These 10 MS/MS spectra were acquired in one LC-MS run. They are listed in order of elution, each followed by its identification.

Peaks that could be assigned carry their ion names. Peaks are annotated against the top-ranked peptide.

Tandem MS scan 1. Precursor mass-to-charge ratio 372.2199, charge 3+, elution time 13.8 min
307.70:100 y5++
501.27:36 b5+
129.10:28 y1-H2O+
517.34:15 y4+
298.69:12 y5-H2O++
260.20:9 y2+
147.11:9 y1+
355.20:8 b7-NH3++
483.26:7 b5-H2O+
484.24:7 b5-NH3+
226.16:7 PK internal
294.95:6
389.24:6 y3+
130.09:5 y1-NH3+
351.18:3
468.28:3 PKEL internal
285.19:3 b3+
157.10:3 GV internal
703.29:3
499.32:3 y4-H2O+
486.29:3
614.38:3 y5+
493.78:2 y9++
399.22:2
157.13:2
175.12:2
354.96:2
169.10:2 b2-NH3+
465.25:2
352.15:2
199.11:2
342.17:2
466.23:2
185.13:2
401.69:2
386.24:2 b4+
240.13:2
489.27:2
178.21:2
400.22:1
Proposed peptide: KGVTDPKELK (prob. 99%)
Elemental formula: C49H87N13O16; Precursor mass error: -1.3 ppm

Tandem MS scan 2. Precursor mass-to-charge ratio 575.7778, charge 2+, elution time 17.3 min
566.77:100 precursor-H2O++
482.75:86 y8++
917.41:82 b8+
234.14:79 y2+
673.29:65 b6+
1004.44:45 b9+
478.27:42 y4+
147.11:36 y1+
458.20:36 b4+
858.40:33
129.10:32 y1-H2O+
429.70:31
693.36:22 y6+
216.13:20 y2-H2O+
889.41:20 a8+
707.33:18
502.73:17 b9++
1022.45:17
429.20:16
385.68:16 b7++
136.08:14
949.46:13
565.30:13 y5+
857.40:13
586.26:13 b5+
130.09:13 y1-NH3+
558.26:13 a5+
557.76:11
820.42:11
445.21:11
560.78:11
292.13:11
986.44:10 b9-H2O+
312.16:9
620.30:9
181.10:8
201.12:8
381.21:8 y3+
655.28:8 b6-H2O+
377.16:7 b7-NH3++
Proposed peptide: ADRDQSPFSK (prob. 99%)
Elemental formula: C48H75N15O18; Precursor mass error: -0.4 ppm

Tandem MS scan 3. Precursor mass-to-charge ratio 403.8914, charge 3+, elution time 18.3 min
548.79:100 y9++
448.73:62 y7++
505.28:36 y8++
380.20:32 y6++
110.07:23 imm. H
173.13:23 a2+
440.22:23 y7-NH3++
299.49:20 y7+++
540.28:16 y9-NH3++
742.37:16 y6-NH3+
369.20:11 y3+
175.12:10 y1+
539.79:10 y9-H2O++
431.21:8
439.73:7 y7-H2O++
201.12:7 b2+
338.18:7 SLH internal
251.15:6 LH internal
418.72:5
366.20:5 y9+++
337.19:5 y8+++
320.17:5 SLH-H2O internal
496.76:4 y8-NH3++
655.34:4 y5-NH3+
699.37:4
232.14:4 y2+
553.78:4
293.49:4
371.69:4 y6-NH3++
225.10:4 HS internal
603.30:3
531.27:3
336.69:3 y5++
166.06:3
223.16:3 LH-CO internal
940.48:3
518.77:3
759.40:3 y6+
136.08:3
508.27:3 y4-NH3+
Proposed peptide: LSLHSFRHGR (prob. 99%)
Elemental formula: C53H84N20O13; Precursor mass error: -0.2 ppm

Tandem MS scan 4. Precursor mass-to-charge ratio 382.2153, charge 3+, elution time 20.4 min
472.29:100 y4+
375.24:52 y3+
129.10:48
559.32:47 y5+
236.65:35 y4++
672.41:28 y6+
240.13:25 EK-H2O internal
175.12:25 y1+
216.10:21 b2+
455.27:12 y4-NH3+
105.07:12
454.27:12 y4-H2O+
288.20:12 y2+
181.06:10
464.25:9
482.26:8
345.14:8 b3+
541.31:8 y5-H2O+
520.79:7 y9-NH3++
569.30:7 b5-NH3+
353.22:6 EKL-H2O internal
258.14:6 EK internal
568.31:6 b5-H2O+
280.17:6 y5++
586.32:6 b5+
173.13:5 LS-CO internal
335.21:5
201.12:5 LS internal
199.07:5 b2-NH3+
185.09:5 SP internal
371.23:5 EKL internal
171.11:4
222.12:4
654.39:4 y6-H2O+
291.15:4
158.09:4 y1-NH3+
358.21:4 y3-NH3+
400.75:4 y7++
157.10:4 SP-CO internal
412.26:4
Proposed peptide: SQEKLSPSLR (prob. 99%)
Elemental formula: C48H85N15O17; Precursor mass error: -0.6 ppm

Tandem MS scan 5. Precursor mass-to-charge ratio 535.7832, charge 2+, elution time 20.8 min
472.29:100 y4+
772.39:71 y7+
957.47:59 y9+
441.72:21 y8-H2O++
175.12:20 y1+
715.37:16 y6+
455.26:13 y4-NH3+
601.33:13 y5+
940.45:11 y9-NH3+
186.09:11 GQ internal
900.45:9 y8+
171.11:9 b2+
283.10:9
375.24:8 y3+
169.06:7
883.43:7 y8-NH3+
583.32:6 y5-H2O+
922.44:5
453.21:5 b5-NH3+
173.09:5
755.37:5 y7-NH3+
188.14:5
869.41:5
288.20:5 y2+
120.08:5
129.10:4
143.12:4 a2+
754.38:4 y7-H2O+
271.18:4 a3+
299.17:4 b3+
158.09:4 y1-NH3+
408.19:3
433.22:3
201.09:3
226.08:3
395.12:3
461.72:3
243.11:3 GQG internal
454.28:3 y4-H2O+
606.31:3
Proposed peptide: IGQGNEPSIR (prob. 99%)
Elemental formula: C44H75N15O16; Precursor mass error: +0.2 ppm

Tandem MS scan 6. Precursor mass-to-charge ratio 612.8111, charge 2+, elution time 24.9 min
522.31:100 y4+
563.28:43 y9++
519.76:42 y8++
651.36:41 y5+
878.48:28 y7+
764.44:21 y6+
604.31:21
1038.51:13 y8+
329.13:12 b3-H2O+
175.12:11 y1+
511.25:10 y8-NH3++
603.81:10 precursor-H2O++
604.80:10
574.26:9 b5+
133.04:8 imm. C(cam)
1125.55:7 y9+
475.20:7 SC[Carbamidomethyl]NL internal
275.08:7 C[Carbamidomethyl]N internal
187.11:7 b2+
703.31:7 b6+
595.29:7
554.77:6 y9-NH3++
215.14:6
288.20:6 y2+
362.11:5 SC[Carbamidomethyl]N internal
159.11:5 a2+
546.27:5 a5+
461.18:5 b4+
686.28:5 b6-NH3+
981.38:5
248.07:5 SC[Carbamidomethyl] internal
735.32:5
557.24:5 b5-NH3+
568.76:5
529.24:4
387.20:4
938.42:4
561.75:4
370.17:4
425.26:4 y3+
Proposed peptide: VSC[Carbamidomethyl]NLEPHLR (prob. 99%)
Elemental formula: C51H85N17O16S; Precursor mass error: -0.4 ppm

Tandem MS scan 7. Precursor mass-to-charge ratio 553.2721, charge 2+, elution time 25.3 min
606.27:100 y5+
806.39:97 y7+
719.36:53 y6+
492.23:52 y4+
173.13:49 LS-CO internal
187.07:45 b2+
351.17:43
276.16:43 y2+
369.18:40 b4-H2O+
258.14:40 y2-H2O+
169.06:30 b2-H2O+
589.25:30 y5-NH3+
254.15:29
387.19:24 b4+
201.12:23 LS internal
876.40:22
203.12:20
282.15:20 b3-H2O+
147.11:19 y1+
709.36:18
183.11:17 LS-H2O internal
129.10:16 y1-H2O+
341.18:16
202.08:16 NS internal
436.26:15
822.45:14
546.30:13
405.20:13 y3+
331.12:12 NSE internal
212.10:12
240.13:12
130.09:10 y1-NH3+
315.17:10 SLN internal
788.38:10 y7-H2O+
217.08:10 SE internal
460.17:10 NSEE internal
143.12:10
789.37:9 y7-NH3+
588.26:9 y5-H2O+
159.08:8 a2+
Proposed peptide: EGLSLNSEEK (prob. 99%)
Elemental formula: C45H76N12O20; Precursor mass error: -0.2 ppm

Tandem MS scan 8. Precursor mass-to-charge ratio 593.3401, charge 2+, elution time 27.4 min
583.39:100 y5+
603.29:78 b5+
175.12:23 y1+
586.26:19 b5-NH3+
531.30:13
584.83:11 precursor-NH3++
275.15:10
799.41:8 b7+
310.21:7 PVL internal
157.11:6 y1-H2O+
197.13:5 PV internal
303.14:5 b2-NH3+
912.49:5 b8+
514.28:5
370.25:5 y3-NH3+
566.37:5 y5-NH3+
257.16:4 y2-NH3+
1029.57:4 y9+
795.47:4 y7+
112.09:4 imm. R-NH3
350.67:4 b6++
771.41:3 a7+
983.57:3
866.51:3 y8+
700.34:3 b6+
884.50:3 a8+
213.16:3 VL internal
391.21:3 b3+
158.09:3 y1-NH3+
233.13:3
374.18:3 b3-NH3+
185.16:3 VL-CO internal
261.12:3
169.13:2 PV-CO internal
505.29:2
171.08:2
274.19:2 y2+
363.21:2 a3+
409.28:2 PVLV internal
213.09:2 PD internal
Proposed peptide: RYAPDPVLVR (prob. 99%)
Elemental formula: C54H88N16O14; Precursor mass error: -0.8 ppm

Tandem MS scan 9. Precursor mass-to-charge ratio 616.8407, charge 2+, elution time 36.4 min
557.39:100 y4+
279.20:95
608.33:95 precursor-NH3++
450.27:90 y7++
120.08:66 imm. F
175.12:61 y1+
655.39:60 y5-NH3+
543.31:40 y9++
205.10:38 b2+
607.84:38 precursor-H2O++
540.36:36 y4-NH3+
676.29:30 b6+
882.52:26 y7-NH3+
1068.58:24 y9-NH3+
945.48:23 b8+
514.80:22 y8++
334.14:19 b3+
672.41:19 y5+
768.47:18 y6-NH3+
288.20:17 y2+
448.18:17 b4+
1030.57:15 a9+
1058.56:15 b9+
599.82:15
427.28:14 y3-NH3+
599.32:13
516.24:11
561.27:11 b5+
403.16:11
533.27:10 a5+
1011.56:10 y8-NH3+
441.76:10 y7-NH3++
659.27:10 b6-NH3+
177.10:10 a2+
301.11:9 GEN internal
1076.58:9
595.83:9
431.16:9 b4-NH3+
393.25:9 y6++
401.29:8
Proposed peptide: FGENLDLRIR (prob. 99%)
Elemental formula: C54H89N17O16; Precursor mass error: -0.4 ppm

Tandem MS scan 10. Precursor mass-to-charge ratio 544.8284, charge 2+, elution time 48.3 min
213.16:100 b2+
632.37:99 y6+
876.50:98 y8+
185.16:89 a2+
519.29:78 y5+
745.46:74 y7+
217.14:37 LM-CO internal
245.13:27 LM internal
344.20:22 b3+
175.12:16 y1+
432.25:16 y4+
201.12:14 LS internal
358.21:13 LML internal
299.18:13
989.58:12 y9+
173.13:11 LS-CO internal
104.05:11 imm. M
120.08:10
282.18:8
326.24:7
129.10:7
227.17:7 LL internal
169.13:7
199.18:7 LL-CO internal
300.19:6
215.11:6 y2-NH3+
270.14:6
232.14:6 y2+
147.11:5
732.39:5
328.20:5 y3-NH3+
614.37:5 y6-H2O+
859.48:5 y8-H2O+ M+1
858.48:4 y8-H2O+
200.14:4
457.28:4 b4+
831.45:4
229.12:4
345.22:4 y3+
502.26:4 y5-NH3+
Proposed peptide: VLMLLSSIGR (prob. 99%)
Elemental formula: C48H89N13O13S; Precursor mass error: -0.1 ppm

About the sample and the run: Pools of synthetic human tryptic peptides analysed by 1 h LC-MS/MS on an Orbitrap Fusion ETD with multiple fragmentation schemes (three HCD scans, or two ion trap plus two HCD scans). Method used for fragmentation: HCD. Source: synthetic peptides.